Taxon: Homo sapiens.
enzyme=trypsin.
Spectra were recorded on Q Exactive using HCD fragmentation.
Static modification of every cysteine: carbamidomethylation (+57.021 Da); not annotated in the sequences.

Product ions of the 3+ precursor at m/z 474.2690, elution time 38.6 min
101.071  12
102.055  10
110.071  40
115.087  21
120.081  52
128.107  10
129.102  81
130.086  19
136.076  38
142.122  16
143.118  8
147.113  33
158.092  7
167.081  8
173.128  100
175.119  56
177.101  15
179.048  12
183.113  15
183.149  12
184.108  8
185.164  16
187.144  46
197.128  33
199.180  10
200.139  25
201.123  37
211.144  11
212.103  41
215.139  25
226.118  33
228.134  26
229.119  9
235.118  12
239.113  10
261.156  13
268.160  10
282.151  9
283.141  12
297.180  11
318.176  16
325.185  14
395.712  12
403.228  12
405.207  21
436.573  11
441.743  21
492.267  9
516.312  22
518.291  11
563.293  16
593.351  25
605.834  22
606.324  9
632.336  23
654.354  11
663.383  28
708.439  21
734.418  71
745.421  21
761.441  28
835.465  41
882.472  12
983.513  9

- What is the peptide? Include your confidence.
  LPNLTHLNLSGNK (confident)

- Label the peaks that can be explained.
  147.113 = y1 +K | 261.156 = y2 +N | 318.176 = y3 +G | 405.207 = y4 +S | 518.291 = y5 +L | 632.336 = y6 +N | 745.421 = y7 +L | 882.472 = y8 +H | 441.743 = y8²⁺ | 983.513 = y9 +T | 492.267 = y9²⁺ | 605.834 = y11²⁺ +NL | 654.354 = y12²⁺ +P | 436.573 = y12³⁺ | 211.144 = b2 +LP | 325.185 = b3 +N | 129.102 = y1-H2O | 130.086 = y1-NH3 | 183.149 = a2 | 563.293 = internal PNLTH | 110.071 = imm H